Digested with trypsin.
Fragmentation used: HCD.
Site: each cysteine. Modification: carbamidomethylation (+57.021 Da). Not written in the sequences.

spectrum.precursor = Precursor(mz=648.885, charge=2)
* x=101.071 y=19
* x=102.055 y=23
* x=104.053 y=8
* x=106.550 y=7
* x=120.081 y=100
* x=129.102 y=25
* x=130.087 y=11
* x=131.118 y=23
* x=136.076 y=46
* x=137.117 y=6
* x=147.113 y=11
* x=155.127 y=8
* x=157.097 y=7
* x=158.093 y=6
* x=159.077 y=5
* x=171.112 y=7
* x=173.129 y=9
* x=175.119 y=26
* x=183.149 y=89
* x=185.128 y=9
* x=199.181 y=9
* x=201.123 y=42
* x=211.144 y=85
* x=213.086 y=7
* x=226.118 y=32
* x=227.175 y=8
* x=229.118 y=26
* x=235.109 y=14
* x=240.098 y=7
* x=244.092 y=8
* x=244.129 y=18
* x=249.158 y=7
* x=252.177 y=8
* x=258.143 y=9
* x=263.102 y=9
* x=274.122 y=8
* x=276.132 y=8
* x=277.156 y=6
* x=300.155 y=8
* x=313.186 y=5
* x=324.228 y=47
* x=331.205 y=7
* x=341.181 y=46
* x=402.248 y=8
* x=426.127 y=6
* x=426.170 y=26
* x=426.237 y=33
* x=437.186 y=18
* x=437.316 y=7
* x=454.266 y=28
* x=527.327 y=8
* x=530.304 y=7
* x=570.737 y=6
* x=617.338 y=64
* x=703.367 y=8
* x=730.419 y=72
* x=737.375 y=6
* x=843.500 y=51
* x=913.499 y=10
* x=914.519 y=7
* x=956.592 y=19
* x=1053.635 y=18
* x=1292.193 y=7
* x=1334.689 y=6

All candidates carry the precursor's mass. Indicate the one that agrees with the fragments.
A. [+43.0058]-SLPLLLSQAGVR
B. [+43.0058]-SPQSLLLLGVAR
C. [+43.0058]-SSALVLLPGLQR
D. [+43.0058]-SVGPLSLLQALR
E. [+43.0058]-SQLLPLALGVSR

A

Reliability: confident
Matched peaks:
  175.119 y1
  331.205 y3
  402.248 y4
  530.304 y5
  617.338 y6
  730.419 y7
  843.500 y8
  956.592 y9
  1053.635 y10
  527.327 y10^2+
  244.129 b2
  341.181 b3
  454.266 b4
  158.093 y1-NH3
  226.118 b2-H2O
  313.186 a3
  324.228 int(LPL)
  101.071 imm(Q)